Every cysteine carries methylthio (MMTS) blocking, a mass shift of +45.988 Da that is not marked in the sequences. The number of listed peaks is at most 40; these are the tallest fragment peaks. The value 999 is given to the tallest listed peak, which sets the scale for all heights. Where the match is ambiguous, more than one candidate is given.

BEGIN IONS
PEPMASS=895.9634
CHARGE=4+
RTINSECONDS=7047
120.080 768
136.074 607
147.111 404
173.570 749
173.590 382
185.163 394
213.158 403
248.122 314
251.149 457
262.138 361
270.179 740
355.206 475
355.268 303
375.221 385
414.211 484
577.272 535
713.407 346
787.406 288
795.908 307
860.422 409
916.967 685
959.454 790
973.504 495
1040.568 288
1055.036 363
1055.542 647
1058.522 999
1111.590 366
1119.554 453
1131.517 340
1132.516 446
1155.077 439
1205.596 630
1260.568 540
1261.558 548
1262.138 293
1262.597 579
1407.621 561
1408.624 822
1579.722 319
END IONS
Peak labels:
- y1 +K, 147.111
- y2 +D, 262.138
- y3 +L, 375.221
- y13^2+, 795.908
- y14^2+ +E, 860.422
- y15^2+ +L, 916.967
- y16^2+ +L, 973.504
- y17^2+ +Y, 1055.036
- y18^2+ +E, 1119.554
- y19^2+ +A, 1155.077
- y20^2+ +T, 1205.596
- y21^2+ +L, 1262.138
- b2 +LH, 251.149
- b3 +Y, 414.211
- b4 +Y, 577.272
- b6 +PL, 787.406
- b8 +N[Deamidated]G, 959.454
- b9 +V, 1058.522
- VL-CO internal, 185.163
- VL internal, 213.158
- GVL internal, 270.179
- immonium F, 120.080
- immonium Y, 136.074
- y17^2+ isotope, 1055.542
Top hit: LHYYPLN[Deamidated]GVLTAEYLLEEFRPDLIDMVLDK, strong, 95%
Modified residues: deamidation on N7 | Error: +0.9 ppm | Intensity explained: 63% | Source protein: Insulin-degrading enzyme (Ide, Q9JHR7) | Residues: 441-470 | Taxon: Mus musculus | Precursor neutral mass: 3579.824 Da | Residues whose order the peaks leave open: L1-H2, P5-L6, N7-G8, E18-V27

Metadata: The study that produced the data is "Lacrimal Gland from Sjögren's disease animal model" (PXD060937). The material is from Mus musculus. The protease used was trypsin. MS/MS on Orbitrap Fusion ETD, fragmentation by HCD.